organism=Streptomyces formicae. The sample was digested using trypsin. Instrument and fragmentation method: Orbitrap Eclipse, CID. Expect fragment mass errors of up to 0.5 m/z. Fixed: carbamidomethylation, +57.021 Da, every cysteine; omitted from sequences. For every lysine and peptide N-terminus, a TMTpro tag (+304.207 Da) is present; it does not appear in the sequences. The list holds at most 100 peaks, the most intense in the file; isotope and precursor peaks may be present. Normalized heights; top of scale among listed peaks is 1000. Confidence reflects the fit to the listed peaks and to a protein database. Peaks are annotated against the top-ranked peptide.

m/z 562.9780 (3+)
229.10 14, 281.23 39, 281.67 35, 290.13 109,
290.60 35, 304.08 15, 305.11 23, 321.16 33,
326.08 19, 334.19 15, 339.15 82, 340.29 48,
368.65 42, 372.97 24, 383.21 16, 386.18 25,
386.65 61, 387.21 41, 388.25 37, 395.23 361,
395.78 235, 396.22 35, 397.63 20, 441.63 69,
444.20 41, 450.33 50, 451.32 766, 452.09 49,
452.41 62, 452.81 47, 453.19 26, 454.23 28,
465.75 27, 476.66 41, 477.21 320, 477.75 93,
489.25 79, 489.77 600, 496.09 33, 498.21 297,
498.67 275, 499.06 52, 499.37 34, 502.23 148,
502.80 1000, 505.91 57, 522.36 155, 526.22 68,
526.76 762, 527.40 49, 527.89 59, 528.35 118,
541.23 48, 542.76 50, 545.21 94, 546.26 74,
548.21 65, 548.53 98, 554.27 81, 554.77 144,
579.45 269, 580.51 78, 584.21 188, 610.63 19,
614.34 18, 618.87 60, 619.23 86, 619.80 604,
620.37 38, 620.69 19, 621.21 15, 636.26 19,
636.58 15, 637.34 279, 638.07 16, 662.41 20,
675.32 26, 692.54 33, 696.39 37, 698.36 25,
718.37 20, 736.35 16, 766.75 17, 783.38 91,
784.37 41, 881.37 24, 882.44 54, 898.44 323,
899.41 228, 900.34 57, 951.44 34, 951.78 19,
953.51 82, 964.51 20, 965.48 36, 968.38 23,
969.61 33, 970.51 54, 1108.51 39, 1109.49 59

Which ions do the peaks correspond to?
451.32 → y1 +K
579.45 → y2 +Q
290.13 → y2^2+
692.54 → y3 +L
395.23 → y4^2+ +P
452.81 → y5^2+ +D
783.38 → b4
898.44 → b5 +D
498.21 → b6^2+ +P
1108.51 → b7 +L
554.77 → b7^2+
545.21 → b2-H2O
580.51 → y2 isotope
784.37 → b4 isotope
899.41 → b5 isotope

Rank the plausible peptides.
{"EEGYDPLQK": "firm, 99%"}